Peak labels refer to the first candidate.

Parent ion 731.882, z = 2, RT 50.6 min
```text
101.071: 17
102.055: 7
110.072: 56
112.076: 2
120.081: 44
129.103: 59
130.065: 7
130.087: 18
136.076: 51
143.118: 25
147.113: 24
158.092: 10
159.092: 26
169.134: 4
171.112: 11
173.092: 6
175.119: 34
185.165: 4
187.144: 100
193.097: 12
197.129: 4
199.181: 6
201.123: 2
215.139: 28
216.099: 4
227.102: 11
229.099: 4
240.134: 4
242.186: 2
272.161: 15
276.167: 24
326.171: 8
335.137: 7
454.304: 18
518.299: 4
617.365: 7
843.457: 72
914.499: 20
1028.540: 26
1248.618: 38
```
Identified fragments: E immonium 102.055 | Y immonium 136.076 | internal-IG-CO 143.118 | y1-NH3 158.092 | internal-IG 171.112 | y1 175.119 | a2 187.144 | b2-H2O 197.129 | b2 215.139 | internal-PE 227.102 | b3 272.161 | y2 276.167 | internal-PEV 326.171 | internal-GYN 335.137 | y4 518.299 | y5 617.365 | y7 843.457 | y8 914.499 | y9 1028.540 | y11 1248.618
Assignment: TIGYNAPEVIETR
Certainty: secure, 99%
PTMs: none
Elemental formula: C64H103N17O22
Calculated mass: 1461.7464 Da
Explained intensity: 61%
Bonds covered: 9 of 12
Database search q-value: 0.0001
Neutral mass: 1461.749 Da
Residues whose order the peaks leave open: T1-I2, P7-E8, I10-E11

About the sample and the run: Taxon: Arabidopsis thaliana. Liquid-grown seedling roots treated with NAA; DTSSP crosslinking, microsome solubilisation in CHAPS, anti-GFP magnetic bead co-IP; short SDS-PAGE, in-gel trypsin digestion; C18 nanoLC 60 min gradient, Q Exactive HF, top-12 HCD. Sample details: strain: Col-0; material: roots; treatment: naphthyl acetic acid; dose: 5 µM; time: 3 days after treatment (17 days growth); medium: 0.3x Murashige and Skoog, 1% sucrose, liquid; extract: anti-GFP co-immunoprecipitation of crosslinked microsomes. The enzyme used for digestion was trypsin.